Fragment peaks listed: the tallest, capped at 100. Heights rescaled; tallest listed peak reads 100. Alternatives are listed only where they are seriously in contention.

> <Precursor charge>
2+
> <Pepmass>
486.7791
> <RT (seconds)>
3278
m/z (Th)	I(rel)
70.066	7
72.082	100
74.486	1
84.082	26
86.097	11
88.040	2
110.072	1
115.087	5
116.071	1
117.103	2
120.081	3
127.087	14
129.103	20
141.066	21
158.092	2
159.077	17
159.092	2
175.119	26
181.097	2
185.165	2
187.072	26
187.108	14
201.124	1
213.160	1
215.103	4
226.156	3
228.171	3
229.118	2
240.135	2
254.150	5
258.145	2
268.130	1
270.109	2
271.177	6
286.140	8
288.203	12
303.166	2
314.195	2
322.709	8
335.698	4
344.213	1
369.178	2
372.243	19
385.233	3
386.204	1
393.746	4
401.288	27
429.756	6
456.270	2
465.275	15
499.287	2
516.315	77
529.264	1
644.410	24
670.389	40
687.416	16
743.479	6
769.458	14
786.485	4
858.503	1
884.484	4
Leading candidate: ADVK[Carbamyl]DILR
P(correct): 90%
Formula: C41H73N13O14
Calculated monoisotopic mass: 971.5400 Da
Intensity explained: 67%
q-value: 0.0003
Species: Methanococcus maripaludis
Precursor neutral mass: 971.544 Da
Explained peaks: 72.082 -> immonium V; 86.097 -> immonium L/I; 88.040 -> immonium D; 158.092 -> y(1)-NH3; 159.077 -> a(2); 175.119 -> y(1); 187.072 -> b(2); 187.108 -> internal DV-CO; 201.124 -> internal DI-CO; 215.103 -> internal DV; 229.118 -> internal DI; 258.145 -> a(3); 268.130 -> b(3)-H2O; 271.177 -> y(2)-NH3; 286.140 -> b(3); 288.203 -> y(2); 335.698 -> y(5)-NH3++; 344.213 -> y(5)++; 385.233 -> y(6)-NH3++; 386.204 -> internal DVK[Carbamyl]; 393.746 -> y(6)++; 401.288 -> y(3); 499.287 -> y(4)-NH3; 516.315 -> y(4); 670.389 -> y(5)-NH3; 687.416 -> y(5); 769.458 -> y(6)-NH3; 786.485 -> y(6); 884.484 -> y(7)-NH3

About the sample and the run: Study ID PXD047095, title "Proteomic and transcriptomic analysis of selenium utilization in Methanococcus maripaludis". The sample comes from Methanococcus maripaludis. Experimental condition: strain: JJ (DSM 2067); genome: CP026606; material: cells; medium: McSe medium. Peptides were generated by digestion with trypsin. Data were collected with HCD fragmentation on Q Exactive.